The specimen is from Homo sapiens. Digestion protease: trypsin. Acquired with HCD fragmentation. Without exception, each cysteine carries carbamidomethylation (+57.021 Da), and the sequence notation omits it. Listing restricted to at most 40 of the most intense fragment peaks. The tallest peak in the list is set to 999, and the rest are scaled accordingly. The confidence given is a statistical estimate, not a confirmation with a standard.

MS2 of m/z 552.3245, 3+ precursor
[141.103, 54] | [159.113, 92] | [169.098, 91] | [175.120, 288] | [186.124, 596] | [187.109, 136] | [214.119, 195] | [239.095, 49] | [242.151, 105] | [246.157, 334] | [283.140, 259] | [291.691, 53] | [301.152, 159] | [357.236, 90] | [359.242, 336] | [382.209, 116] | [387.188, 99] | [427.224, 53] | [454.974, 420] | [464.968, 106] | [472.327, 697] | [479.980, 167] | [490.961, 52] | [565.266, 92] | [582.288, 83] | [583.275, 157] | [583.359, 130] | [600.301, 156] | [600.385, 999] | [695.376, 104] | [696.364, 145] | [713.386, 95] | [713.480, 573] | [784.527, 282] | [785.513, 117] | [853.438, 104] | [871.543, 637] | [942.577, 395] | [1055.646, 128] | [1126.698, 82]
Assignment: NVSVEALASALQLLAR 0.99
Modified residues: none
Precursor error: +6.2 ppm
Intensity explained: 76%
Bond coverage: 12 of 15
Species: Homo sapiens
Neutral mass: 1653.952 Da
Assignments:
- 159.113: internal VS-CO
- 169.098: internal VS-H2O
- 175.120: y1
- 186.124: a2
- 187.109: internal VS
- 214.119: b2
- 242.151: internal LQ
- 246.157: y2
- 283.140: b3-H2O
- 301.152: b3
- 357.236: y6++
- 359.242: y3
- 382.209: b4-H2O
- 387.188: internal SVEA
- 472.327: y4
- 582.288: b6-H2O
- 583.275: b6-NH3
- 583.359: y5-NH3
- 600.301: b6
- 600.385: y5
- 695.376: b7-H2O
- 696.364: b7-NH3
- 713.386: b7
- 853.438: b9-H2O
- 871.543: y8
- 942.577: y9
- 1126.698: y11